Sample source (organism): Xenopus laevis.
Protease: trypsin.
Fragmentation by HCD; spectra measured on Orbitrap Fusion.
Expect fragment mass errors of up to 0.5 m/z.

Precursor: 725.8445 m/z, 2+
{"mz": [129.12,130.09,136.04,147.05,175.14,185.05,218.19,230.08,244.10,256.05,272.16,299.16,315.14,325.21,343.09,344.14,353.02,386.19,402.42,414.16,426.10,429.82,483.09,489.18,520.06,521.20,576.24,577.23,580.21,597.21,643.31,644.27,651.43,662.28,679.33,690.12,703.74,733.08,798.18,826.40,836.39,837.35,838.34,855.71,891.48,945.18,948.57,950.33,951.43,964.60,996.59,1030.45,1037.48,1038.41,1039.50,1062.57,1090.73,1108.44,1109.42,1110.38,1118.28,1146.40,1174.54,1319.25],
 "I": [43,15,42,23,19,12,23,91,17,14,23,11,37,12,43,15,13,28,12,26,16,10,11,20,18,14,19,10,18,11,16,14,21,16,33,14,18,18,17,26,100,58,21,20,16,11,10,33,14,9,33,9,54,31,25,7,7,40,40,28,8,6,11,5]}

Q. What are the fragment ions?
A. y1-H2O = 129.12 | imm(Y) = 136.04 | y1 = 147.05 | y2 = 218.19 | b3 = 230.08 | y3-H2O = 299.16 | a4 = 315.14 | b4 = 343.09 | a5 = 386.19 | b5 = 414.16 | b6-H2O = 483.09 | y5 = 489.18 | y6 = 576.24 | b7-H2O = 597.21 | y8 = 836.39 | y8 13C = 837.35 | y9 = 950.33 | y9 13C = 951.43 | y10 = 1037.48 | y10 13C = 1038.41 | y11 = 1108.44

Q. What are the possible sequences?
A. DGGLASNPYSGDVAK
Estimated probability: 99%

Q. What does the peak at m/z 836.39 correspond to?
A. The ion observed at m/z 836.39 is y8. It represents the last 8 residues (PYSGDVAK), charge 1+.

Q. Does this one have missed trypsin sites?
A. No missed cleavages.

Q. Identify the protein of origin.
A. Ubiquitin-associated protein 2 isoform X1 (ubap2.S, A0A8J0U316), residues 929 to 943 (not unique: other genes encoding it, 1).